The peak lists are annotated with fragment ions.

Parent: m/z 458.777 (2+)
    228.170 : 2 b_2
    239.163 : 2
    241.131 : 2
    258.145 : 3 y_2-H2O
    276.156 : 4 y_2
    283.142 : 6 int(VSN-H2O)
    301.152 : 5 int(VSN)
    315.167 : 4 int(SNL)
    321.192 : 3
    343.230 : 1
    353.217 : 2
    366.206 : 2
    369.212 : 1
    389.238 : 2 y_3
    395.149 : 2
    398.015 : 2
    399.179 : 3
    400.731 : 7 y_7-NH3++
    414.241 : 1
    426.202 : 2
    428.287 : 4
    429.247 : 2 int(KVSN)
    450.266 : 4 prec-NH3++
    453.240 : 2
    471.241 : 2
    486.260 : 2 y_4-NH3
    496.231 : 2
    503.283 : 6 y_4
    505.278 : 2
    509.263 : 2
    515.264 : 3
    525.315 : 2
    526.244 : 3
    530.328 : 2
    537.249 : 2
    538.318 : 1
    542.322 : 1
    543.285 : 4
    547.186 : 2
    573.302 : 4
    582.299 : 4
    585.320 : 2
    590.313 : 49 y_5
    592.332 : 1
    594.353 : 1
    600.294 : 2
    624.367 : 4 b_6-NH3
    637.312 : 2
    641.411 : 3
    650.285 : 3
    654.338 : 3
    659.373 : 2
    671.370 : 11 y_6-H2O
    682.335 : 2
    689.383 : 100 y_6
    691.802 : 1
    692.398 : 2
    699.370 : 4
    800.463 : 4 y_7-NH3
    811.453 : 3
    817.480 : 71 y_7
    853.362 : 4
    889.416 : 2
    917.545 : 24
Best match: VKVSNLEK (high)
Modified residues: none
Monoisotopic mass: 915.5389 Da
Intensity explained: 69%
Cleavages seen: 6 of 7
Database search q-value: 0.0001
Order not fixed by the main ion series: E7-K8

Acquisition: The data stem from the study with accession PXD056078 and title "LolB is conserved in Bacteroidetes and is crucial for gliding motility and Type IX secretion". The analysed material came from Flavobacterium johnsoniae. Digestion was done with trypsin. What were the spectra measured on? timsTOF Pro.